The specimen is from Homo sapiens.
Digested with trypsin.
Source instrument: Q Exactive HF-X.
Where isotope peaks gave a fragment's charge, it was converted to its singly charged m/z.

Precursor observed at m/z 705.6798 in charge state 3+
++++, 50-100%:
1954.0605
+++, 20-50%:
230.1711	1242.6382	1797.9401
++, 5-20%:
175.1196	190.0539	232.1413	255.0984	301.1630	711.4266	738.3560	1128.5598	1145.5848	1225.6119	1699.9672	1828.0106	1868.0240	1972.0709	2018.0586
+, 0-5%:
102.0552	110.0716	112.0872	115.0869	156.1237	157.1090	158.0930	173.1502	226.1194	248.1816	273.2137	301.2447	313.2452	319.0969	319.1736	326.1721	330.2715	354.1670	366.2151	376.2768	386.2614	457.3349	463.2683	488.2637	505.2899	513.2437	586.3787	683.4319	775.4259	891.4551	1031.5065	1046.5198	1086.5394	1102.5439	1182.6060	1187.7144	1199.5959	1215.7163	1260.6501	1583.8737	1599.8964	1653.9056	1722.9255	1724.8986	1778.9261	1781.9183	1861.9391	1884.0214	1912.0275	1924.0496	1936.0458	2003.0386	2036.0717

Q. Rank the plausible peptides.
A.
1) [Acetyl]-M[Oxidation]EVK[TMT6plex]PPPGRPQPDS[Phospho]GR, confident, 99%

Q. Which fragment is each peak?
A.
175.1196	y1
232.1413	y2
190.0539	b1
319.0969	b2
775.4259	b4
157.1090	y1-H2O
158.0930	y1-NH3
301.1630	y3-H3PO4
513.2437	y5-H3PO4
738.3560	y7-H3PO4
1145.5848	y11-H3PO4
1242.6382	y12-H3PO4
1599.8964	y13-H3PO4
1778.9261	y14-H2O
1828.0106	y15-H3PO4
255.0984	b2-CH4SO
354.1670	b3-CH4SO
711.4266	b4-CH4SO
1215.7163	b9-CH4SO
1583.8737	b12-H2O
505.2899	PPPGR internal
586.3787	EVK[TMT6plex] internal
683.4319	EVK[TMT6plex]P internal
102.0552	E immonium
112.0872	R-NH3 immonium
230.1711	cleaved tag

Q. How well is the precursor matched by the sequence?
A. The error is -0.3 ppm, given a calculated m/z of 705.6800.

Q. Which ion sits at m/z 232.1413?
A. Ion: y2. m/z: 232.1413. Corresponds to the last 2 residues (GR), charge 1+.

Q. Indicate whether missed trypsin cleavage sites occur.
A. Missed cleavages: none.